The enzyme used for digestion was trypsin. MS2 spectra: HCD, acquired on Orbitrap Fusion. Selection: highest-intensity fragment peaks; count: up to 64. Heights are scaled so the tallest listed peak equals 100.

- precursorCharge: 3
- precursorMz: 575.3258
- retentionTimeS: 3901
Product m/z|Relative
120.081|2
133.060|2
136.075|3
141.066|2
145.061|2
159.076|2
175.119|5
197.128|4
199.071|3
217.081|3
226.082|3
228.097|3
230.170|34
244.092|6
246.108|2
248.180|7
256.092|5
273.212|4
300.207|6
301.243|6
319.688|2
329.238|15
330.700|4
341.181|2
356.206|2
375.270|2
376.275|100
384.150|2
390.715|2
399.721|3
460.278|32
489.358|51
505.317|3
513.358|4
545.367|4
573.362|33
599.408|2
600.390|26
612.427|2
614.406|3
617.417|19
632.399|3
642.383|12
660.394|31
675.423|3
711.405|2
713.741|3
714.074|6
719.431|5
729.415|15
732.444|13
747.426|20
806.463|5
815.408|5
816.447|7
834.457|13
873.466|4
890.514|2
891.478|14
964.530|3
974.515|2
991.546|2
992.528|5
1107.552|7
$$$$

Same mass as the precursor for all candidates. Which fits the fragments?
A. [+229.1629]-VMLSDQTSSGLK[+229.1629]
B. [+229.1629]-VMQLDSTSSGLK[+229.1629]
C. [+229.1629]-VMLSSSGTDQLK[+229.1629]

Best fit: C

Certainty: 0.99
Fragment assignments:
141.066	int GT-H2O
145.061	int SG
159.076	int GT
199.071	int TD-H2O
217.081	int TD
228.097	int SGT-H2O
230.170	tag ion
244.092	int DQ
246.108	int SGT
301.243	a1+
329.238	b1+
376.275	y1+
460.278	b2+
489.358	y2+
545.367	a3+
573.362	b3+
599.408	y3-H2O+
600.390	y3-NH3+
617.417	y3+
632.399	a4+
642.383	b4-H2O+
660.394	b4+
719.431	a5+
729.415	b5-H2O+
732.444	y4+
747.426	b5+
806.463	a6+
816.447	b6-H2O+
834.457	b6+
873.466	b7-H2O+
890.514	y6+
891.478	b7+
964.530	a8+
974.515	b8-H2O+
992.528	b8+
1107.552	b9+